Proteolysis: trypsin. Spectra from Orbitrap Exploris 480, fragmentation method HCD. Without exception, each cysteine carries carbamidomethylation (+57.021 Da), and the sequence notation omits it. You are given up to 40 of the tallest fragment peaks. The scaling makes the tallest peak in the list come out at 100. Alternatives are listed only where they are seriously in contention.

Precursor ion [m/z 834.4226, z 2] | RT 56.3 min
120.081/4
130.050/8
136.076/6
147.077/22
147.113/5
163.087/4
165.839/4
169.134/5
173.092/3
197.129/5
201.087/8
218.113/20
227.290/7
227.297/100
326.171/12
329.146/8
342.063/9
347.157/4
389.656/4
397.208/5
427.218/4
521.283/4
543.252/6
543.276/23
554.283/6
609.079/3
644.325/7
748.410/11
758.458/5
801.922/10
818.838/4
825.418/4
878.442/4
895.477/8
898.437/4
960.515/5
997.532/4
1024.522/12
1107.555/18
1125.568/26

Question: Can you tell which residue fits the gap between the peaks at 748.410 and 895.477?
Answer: Peak-to-peak difference 147.067; matches phenylalanine (F), residue mass 147.068.

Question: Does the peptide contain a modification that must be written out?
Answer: None to report.

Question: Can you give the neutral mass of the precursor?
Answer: In daltons, 1666.831, from (m/z − 1.00728) × 2.

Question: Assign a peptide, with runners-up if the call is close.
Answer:
1. NAVHVNLFETPVEAQ | 0.99

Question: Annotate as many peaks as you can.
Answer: 120.081 = immonium F, 130.050 = y1-NH3, 147.077 = y1, 169.134 = int(PV-CO), 197.129 = int(PV), 201.087 = y2-NH3, 218.113 = y2, 326.171 = int(PVE), 329.146 = y3-H2O, 347.157 = y3, 397.208 = int(PVEA), 427.218 = int(ETPV), 521.283 = b5, 543.276 = y5, 554.283 = b10-H2O^2, 644.325 = y6, 748.410 = b7, 825.418 = parent-H2O^2, 895.477 = b8, 1024.522 = b9, 1107.555 = b10-H2O, 1125.568 = b10

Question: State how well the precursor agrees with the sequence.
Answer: The mass error is -0.5 ppm, as the calculated m/z is 834.4230.